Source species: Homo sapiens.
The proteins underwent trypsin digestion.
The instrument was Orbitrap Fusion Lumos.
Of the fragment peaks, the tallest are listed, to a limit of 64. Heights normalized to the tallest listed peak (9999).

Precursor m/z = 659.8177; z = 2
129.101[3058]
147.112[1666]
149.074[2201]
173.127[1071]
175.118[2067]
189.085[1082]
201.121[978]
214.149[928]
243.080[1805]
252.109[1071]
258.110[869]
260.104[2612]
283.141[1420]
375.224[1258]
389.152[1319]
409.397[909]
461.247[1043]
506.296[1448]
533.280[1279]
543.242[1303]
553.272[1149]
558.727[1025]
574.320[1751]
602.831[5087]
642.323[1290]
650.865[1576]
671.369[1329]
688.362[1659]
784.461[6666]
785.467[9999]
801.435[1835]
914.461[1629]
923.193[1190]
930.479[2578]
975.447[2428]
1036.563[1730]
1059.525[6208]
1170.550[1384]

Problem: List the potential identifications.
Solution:
#1 MQEELNAQVEK [99%]

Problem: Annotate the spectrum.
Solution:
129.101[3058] y_1-H2O
147.112[1666] y_1
149.074[2201] ?
173.127[1071] ?
175.118[2067] ?
189.085[1082] ?
201.121[978] ?
214.149[928] ?
243.080[1805] b_2-NH3
252.109[1071] ?
258.110[869] ?
260.104[2612] b_2
283.141[1420] ?
375.224[1258] y_3
389.152[1319] b_3
409.397[909] ?
461.247[1043] ?
506.296[1448] ?
533.280[1279] ?
543.242[1303] ?
553.272[1149] ?
558.727[1025] ?
574.320[1751] y_5
602.831[5087] ?
642.323[1290] ?
650.865[1576] ?
671.369[1329] ?
688.362[1659] y_6
784.461[6666] ?
785.467[9999] ?
801.435[1835] y_7
914.461[1629] ?
923.193[1190] ?
930.479[2578] y_8
975.447[2428] ?
1036.563[1730] ?
1059.525[6208] y_9
1170.550[1384] y_10-NH3

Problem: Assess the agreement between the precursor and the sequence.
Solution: Error in ppm: -2.0 (calculated m/z 659.8190).

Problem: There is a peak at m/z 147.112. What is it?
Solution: Identity of m/z 147.112: y_1 - the last residue (K), charge 1+.